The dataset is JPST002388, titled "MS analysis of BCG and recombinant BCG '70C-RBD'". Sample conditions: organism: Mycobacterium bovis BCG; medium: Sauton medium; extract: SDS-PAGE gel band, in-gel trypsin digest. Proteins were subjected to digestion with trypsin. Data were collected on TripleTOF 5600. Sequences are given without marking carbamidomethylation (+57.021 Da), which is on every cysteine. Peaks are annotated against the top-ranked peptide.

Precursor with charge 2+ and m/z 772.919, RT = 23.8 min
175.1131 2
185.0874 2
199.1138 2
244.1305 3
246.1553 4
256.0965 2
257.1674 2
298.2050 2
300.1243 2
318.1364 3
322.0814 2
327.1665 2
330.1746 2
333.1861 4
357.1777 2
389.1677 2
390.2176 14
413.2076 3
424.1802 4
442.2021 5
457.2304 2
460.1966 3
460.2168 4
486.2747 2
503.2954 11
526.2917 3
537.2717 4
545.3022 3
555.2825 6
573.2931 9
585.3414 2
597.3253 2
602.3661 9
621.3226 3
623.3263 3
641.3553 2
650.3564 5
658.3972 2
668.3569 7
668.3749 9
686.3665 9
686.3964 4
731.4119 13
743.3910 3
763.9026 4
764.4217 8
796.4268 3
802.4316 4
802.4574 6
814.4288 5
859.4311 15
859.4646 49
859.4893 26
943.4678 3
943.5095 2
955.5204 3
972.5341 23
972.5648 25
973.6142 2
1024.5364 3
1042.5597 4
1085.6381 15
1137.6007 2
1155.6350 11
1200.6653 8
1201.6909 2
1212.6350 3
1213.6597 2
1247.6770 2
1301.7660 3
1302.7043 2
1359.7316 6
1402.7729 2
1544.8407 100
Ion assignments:
y9: 859.4646
y10: 972.5341
y11: 1085.6381
y7: 731.4119
y5: 503.2954
b12: 1155.6350
y6: 602.3661
b6: 573.2931
b7: 686.3665
y12: 1200.6653
b7-H2O: 668.3569
b6-H2O: 555.2825
b9: 814.4288
y3: 333.1861
precursor-H2O++: 763.9026
y2: 246.1553
y8: 802.4316
b11: 1042.5597
b3: 244.1305
b9-H2O: 796.4268
b10: 943.4678
y10-NH3: 955.5204
b13: 1212.6350
b8: 743.3910
b11-H2O: 1024.5364
b5: 460.1966
internal GAEV: 357.1777
y5-NH3: 486.2747
y6-NH3: 585.3414
internal ATTD: 389.1677
b4-H2O: 327.1665
y14: 1402.7729
b12-H2O: 1137.6007
Best hit: AATTDLLGAEVIGSAR 99%
Modified residues: none
Chemical formula: C65H113N19O24
Bond coverage: 13 of 15
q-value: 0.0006
Order not shown by the fragments: A15-R16